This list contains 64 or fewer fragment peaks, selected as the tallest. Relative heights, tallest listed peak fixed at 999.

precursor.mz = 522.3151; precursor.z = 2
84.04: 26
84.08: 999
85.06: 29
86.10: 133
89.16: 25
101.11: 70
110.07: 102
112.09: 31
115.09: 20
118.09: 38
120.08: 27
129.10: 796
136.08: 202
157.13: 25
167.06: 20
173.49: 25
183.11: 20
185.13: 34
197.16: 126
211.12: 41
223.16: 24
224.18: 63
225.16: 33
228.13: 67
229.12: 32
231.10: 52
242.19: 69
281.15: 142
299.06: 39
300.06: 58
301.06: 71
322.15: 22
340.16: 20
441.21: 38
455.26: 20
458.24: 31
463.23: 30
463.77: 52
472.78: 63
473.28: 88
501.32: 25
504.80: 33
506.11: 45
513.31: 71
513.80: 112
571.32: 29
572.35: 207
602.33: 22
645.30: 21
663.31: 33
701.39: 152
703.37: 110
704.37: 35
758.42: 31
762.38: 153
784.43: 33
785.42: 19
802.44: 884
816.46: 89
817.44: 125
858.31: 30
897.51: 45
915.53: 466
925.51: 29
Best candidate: KLTEARVQV
ID confidence: 99%
Other possibilities: none in contention
Modified residues: none; Theoretical neutral mass: 1042.6135 Da; Bonds covered: 6 of 8; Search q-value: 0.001; Stretches of unproven order: R6-Q8
Labelled peaks:
84.04,immonium E-H2O
84.08,immonium K-NH3
86.10,immonium L/I
101.11,a1
112.09,immonium R-NH3
118.09,y1
224.18,b2-H2O
225.16,b2-NH3
228.13,y2-H2O
229.12,y2-NH3
242.19,b2
455.26,b8-NH3++
458.24,internal-TEAR
463.77,b8++
501.32,y4
513.31,parent-H2O++
513.80,parent-NH3++
572.35,y5
701.39,y6
784.43,y7-H2O
785.42,y7-NH3
802.44,y7
897.51,y8-H2O
915.53,y8

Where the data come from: Sample species: Homo sapiens. No protease step here; the peptides were measured undigested. Measured on Orbitrap Fusion (HCD).